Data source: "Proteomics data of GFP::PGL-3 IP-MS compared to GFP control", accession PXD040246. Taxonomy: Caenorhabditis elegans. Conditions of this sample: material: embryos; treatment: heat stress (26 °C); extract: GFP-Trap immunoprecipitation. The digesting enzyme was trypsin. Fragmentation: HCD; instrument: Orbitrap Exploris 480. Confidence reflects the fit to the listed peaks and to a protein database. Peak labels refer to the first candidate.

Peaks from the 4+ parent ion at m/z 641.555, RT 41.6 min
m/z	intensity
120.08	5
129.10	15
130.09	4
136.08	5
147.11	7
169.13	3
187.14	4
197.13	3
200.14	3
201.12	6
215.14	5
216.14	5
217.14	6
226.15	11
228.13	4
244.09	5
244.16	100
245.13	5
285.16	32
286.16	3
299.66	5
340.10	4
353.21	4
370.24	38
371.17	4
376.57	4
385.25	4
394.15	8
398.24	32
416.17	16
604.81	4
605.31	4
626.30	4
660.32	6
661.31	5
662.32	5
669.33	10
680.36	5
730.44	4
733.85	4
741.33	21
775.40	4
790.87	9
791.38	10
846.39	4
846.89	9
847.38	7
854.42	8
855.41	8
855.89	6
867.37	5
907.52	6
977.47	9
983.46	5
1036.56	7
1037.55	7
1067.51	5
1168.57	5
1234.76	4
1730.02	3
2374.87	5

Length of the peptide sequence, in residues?
It has 21 residues.

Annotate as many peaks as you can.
{"y(1)+": 147.11, "y(5)+": 680.36, "y(7)+": 907.52, "y(10)++": 604.81, "y(11)++": 669.33, "y(12)++": 733.85, "y(13)++": 790.87, "b(3)+": 416.17, "b(5)+": 626.30, "b(6)+": 741.33, "b(6)++": 371.17, "b(7)+": 854.42, "b(8)+": 983.46, "y(1)-H2O+": 129.10, "y(1)-NH3+": 130.09, "y(11)-H2O++": 660.32, "y(14)-H2O++": 846.39, "y(14)-NH3++": 846.89, "imm F": 120.08, "y(10)++ isotope": 605.31}

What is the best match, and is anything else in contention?
FHMPIDLENEEDADKVEEFKK
Reliability: confident, 99%

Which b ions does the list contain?
b3, b5, b6, b7 and b8.